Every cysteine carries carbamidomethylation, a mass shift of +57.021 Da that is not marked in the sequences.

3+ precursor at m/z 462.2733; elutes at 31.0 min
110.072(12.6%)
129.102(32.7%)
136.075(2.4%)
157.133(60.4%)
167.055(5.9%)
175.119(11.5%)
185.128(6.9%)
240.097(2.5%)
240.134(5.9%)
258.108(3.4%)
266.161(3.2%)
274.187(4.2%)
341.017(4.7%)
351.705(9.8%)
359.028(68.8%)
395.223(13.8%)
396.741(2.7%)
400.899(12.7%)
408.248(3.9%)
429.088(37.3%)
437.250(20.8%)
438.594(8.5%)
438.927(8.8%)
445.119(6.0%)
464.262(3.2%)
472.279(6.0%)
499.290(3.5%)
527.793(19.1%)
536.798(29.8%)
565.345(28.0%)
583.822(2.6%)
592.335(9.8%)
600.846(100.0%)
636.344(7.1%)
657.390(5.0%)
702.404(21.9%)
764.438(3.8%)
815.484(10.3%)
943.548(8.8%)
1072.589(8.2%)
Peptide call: AIKEQLHKYVR
Probability: 99%
PTMs: none
Formula: C63H105N19O16
Calculated mass: 1383.7987 Da
Neutral mass: 1383.798 Da
Fragment ions: imm(H) at 110.072; imm(Y) at 136.075; a2 at 157.133; y1 at 175.119; b2 at 185.128; int(EQ-H2O) at 240.097; int(EQ) at 258.108; int(HK) at 266.161; y2 at 274.187; y5++ at 351.705; y9+++ at 400.899; y6++ at 408.248; y3 at 437.250; y10+++ at 438.594; y10+++ isotope at 438.927; y7++ at 472.279; int(IKEQ) at 499.290; y8-H2O++ at 527.793; y8++ at 536.798; y4 at 565.345; y9-NH3++ at 592.335; y9++ at 600.846; y10++ at 657.390; y5 at 702.404; y6 at 815.484; y7 at 943.548; y8 at 1072.589

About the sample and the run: The sample under study is from Homo sapiens. Proteins were subjected to digestion with trypsin. Fragmentation: HCD.